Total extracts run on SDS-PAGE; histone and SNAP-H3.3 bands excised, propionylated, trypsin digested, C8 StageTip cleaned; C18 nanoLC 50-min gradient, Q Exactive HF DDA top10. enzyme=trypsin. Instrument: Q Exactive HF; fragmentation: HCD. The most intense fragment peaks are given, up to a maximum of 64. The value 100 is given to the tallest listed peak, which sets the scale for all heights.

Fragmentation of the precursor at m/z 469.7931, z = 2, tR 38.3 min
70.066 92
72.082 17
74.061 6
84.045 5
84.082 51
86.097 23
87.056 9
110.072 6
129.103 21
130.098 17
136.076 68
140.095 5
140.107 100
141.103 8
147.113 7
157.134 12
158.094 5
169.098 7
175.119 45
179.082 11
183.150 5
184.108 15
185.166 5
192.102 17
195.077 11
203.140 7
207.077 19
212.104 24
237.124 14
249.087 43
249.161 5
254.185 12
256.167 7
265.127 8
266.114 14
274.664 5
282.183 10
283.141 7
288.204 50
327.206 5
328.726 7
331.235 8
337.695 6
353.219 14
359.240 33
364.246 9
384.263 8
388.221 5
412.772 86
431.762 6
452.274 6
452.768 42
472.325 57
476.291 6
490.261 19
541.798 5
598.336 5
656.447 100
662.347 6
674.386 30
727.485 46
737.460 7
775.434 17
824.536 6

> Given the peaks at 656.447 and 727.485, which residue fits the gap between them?
Spacing 71.038 -> alanine (A), residue mass 71.037.

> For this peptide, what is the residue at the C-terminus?
Arginine (R)

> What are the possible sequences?
- NPAK(+56.03)LK(+56.03)R (confidence 90%)

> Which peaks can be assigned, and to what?
175.119	y1
359.240	y2
472.325	y3
656.447	y4
328.726	y4^2+
727.485	y5
364.246	y5^2+
824.536	y6
412.772	y6^2+
212.104	b2
283.141	b3
158.094	y1-NH3
195.077	b2-NH3
265.127	b3-H2O
266.114	b3-NH3
87.056	a1
184.108	a2
141.103	int PA-CO
169.098	int PA
256.167	int AK(+56.03)
353.219	int PAK(+56.03)
70.066	imm P
86.097	imm L/I

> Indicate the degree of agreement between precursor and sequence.
The calculated m/z is 469.7927, so the error is +0.8 ppm.

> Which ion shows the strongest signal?
Peak m/z 656.447 -> y4: the last 4 residues (KLKR), charge 1+.